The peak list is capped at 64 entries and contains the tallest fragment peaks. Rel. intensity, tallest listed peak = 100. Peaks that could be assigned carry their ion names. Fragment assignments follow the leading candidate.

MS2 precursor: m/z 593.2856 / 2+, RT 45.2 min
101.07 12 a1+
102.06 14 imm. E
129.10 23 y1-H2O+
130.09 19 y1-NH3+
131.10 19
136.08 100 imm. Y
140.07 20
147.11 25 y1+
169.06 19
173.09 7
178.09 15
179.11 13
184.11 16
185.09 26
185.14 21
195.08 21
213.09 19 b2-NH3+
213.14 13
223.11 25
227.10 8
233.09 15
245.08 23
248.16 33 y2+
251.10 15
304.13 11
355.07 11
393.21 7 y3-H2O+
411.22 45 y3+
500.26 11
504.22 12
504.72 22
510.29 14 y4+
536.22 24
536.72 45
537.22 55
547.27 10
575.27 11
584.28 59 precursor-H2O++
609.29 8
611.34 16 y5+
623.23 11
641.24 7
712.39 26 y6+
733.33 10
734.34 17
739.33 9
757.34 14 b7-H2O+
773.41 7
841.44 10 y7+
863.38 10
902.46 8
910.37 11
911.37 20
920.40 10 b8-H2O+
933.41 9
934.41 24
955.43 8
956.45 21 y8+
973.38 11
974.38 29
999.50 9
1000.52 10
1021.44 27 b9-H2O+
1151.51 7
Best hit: QTDETTVYTK (confidence 0.99)
Intensity explained: 41%; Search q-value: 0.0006; Organism: Physcomitrium patens; Order not shown by the fragments: Q1-T2

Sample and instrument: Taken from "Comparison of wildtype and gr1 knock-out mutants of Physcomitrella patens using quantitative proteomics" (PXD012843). Taxonomy: Physcomitrium patens. Conditions of this sample: material: protonema; treatment: low light; mixed genotypes: wild type background (plastid roGFP2 sensor line) and gr1 knockout. Proteins were digested with trypsin. Acquired on Q Exactive with HCD.